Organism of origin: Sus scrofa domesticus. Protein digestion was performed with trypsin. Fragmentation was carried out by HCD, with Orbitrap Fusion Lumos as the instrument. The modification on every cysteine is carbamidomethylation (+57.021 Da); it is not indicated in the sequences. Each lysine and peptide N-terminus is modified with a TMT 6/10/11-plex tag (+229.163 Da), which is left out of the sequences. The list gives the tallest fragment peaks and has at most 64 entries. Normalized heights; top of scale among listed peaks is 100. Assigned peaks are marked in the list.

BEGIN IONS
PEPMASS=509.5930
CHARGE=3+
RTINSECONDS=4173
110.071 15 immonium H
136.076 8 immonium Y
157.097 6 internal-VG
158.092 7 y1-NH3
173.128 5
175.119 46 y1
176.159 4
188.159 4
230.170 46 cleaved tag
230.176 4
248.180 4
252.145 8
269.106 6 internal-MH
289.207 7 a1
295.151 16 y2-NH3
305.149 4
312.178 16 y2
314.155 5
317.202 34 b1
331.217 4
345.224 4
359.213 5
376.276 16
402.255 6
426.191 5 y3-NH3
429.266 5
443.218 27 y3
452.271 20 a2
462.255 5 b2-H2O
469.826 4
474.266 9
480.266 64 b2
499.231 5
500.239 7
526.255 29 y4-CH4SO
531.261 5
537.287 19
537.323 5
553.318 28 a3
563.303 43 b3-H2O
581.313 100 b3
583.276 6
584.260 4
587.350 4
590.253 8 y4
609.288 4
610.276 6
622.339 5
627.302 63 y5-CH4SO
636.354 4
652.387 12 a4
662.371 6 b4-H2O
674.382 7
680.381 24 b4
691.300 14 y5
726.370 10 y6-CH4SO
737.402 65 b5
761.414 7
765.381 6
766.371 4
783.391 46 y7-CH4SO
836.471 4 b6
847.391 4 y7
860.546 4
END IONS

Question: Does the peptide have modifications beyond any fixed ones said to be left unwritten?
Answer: Yes, the peptide carries oxidation on M8.

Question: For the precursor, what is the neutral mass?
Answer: 1525.757 Da, from (m/z − 1.00728) × 3.

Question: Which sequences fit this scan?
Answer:
1. SYTVGVTM[Oxidation]MHR - 99%

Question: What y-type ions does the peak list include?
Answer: y1, y2, y3, y4, y5 and y7.

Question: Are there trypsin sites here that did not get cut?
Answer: No missed cleavages.